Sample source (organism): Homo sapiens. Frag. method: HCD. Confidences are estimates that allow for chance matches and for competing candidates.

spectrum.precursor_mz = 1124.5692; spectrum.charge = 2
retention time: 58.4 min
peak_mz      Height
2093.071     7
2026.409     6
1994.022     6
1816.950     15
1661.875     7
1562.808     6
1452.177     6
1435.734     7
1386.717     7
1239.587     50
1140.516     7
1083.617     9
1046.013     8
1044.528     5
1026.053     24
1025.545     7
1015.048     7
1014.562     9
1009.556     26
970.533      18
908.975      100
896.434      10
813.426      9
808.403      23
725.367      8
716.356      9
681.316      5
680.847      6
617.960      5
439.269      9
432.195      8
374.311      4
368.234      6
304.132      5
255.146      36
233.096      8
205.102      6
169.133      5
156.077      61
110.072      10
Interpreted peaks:
156.077 y1 +H
255.146 y2 +V
368.234 y3 +L
439.269 y4 +A
813.426 y7 +SWT
1009.556 y9 +PV
1386.717 y12 +DYV
1816.950 y16
908.975 y16^2+
233.096 b2 +TM
304.132 b3 +A
432.195 b4 +Q
725.367 b7 +PPV
1140.516 b10 +HDY
1239.587 b11 +V
1994.022 b18
2093.071 b19 +V
896.434 b16-H2O^2+
205.102 a2
110.072 Imm-H
Proposed peptides:
1. TMAQPPVHDYVPVSWTALVH (99%)
Chemical formula: C104H154N26O28S
Share of listed intensity explained: 69%
Cleavages seen: 12 of 19
Order not fixed by the main ion series: T1-M2, P5-V7, D9-Y10, P12-V13, S14-T16